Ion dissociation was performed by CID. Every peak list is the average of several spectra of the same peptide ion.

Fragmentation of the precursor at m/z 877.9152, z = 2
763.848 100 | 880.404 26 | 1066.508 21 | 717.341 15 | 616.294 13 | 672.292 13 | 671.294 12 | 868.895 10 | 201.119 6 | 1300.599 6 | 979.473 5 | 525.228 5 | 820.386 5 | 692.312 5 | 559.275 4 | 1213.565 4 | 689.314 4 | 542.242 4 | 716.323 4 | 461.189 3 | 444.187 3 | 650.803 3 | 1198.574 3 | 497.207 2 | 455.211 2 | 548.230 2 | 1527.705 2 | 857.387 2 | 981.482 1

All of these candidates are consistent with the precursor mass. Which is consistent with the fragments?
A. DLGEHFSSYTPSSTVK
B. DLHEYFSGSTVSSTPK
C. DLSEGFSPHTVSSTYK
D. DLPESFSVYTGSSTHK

Answer: D (DLPESFSVYTGSSTHK). Matched b and y ions: 2 for A, 2 for B, 2 for C and 14 for D.

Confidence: 99%
Fragment annotation: a2 201.119 | b4 455.211 | b5 542.242 | internal PESFS 548.230 | y5 559.275 | y6 616.294 | y12++ 650.803 | b6-H2O 671.294 | b6 689.314 | y7 717.341 | y14++ 763.848 | y15++ 820.386 | b8-H2O 857.387 | prec-H2O++ 868.895 | y8 880.404 | y9 979.473 | y10 1066.508 | y11 1213.565 | y12 1300.599